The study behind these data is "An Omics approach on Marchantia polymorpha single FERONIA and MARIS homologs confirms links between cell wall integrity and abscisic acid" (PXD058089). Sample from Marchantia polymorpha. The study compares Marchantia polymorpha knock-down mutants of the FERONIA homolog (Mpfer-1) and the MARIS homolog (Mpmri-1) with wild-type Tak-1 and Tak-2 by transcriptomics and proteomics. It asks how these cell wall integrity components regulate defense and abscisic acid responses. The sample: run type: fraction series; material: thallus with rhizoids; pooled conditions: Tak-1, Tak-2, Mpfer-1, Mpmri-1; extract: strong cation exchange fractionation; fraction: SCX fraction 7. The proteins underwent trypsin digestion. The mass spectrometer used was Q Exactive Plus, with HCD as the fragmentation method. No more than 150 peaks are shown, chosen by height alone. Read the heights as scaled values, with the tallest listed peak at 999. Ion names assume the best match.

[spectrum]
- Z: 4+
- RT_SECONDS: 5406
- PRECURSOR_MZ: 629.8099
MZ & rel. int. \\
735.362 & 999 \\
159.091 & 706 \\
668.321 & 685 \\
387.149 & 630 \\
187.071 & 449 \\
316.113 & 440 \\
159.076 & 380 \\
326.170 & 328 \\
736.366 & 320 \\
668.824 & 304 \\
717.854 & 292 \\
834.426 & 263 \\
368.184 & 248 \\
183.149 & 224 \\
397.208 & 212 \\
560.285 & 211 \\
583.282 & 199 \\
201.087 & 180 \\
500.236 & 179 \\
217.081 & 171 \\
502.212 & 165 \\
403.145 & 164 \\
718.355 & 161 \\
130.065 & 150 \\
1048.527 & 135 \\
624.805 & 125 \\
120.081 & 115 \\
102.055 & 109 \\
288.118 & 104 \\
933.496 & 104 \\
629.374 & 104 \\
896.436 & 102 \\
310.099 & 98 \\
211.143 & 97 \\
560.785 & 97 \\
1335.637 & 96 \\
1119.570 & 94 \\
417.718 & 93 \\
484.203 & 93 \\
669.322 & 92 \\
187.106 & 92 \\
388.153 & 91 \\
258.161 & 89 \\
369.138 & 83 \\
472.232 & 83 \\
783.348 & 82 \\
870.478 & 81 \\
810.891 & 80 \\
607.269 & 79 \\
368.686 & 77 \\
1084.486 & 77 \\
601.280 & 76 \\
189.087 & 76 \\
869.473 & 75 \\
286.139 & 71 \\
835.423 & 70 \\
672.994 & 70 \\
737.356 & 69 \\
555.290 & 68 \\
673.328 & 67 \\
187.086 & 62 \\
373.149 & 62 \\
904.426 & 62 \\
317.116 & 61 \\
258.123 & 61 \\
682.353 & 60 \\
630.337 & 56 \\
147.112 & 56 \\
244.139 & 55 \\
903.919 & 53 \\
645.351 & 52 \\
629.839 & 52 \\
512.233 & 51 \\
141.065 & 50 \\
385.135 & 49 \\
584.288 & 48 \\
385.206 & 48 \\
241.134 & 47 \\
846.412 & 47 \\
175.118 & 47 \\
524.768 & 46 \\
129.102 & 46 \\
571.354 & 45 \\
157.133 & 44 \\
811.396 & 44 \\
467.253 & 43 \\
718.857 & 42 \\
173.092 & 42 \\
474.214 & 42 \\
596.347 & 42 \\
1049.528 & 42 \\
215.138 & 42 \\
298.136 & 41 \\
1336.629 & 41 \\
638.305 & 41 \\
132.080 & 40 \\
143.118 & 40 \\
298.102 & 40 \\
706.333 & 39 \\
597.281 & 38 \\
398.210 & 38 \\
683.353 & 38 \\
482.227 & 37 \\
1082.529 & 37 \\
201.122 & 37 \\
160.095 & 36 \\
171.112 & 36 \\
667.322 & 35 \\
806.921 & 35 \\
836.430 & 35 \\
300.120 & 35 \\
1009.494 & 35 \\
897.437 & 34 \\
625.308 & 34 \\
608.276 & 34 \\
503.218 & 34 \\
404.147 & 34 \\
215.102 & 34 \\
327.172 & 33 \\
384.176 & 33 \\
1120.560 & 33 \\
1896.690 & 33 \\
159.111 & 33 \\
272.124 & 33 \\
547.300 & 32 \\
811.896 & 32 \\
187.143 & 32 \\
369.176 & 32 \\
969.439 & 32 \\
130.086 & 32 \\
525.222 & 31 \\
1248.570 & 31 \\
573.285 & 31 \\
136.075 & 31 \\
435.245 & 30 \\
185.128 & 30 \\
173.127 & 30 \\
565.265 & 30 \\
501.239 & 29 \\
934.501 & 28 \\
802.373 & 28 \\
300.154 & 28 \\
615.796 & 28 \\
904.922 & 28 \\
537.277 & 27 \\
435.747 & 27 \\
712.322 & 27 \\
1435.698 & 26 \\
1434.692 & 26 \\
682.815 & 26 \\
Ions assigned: y4 525.222, y5 +L 638.305, y6 +P 735.362, y6(2+) 368.184, y7 +V 834.426, y7(2+) 417.718, y8 +V 933.496, y8(2+) 467.253, y9 +D 1048.527, y9(2+) 524.768, y10 +A 1119.570, y10(2+) 560.285, y11(2+) +E 624.805, y12 +S 1335.637, y12(2+) 668.321, y13 +V 1434.692, y13(2+) 717.854, y14(2+) +W 810.891, y15(2+) +A 846.412, y16(2+) +D 903.919, b2 +DA 187.071, b3 +E 316.113, b4 +A 387.149, b5 +I 500.236, b6 +P 597.281, b9 +LDA 896.436, b10 +W 1082.529, y2-64 173.092, y11-18(2+) 615.796, y14-17(2+) 802.373, b3-18 298.102, b4-18 369.138, b5-18 482.227, a2 159.076, a3 288.118, int(AI-28) 157.133, int(IP-28) 183.149, int(AI) 185.128, int(SE-28) 189.087, int(AE) 201.087, int(IP) 211.143, int(DV) 215.102, int(SE) 217.081, int(AW) 258.123, int(AEA) 272.124, int(ADV) 286.139, int(PLD) 326.170, int(PLDA) 397.208, E immonium 102.055, W immonium 159.091, W immonium iso1 160.095, b3 iso1 317.116, int(PLD) iso1 327.172, y6(2+) iso1 368.686, b4 iso1 388.153, int(PLDA) iso1 398.210, b5 iso1 501.239, y10(2+) iso1 560.785, y11(2+) iso1 625.308, y12(2+) iso1 668.824, y12(2+) iso2 669.322, y13(2+) iso1 718.355, y13(2+) iso2 718.857, y6 iso1 736.366, y14(2+) iso1 811.396, y14(2+) iso2 811.896, y7 iso1 835.423, y7 iso2 836.430, b9 iso1 897.437, y16(2+) iso1 904.426, y16(2+) iso2 904.922, y8 iso1 934.501, y9 iso1 1049.528, y13 iso1 1435.698
Likeliest peptide: DAEAIPLDAWVSEADVVPLC(+57.02)KAM(+15.99) (probable)
Modified residues: carbamidomethylation on C20 and oxidation on M23 | Chemical formula: C110H174N26O37S2 | Calculated monoisotopic mass: 2515.1975 Da | Precursor mass error: +5.2 ppm | Bond coverage: 18 of 22 | From protein: Ferredoxin--nitrite reductase, chloroplastic (Mp_3g24720, A0AAF6B4F9) | Organism: Marchantia polymorpha | Precursor neutral mass: 2515.210 Da | Specificity: one end was not made by the enzyme | Order not shown by the fragments: D1-A2, C20-M23